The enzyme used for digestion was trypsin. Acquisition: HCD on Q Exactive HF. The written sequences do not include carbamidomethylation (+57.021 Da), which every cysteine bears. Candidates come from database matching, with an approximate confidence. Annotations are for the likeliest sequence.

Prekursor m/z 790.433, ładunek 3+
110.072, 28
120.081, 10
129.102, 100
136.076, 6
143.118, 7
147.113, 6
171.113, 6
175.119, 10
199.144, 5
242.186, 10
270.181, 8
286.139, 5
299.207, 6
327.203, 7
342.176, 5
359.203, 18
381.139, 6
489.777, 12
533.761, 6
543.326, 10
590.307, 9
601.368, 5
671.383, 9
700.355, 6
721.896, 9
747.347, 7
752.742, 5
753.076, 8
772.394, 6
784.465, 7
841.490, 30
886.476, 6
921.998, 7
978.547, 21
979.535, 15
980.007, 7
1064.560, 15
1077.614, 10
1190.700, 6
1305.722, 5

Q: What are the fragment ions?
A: immonium H 110.072; internal-GL-CO 143.118; internal-GL 171.113; y1+ 175.119; b2+ 242.186; internal-GLD 286.139; b3+ 299.207; y3-NH3+ 342.176; y3+ 359.203; y9++ 489.777; y5+ 543.326; b11++ 590.307; y6+ 671.383; y13++ 721.896; y21+++ 752.742; y21+++ 13C 753.076; y7+ 784.465; y8+ 841.490; y16++ 886.476; y17++ 921.998; y9+ 978.547; y10+ 1077.614; y11+ 1190.700; y12+ 1305.722

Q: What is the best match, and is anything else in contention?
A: LKGLDASIEHDIVHGLQALPSR
Estimated confidence: 0.99
Runners-up: none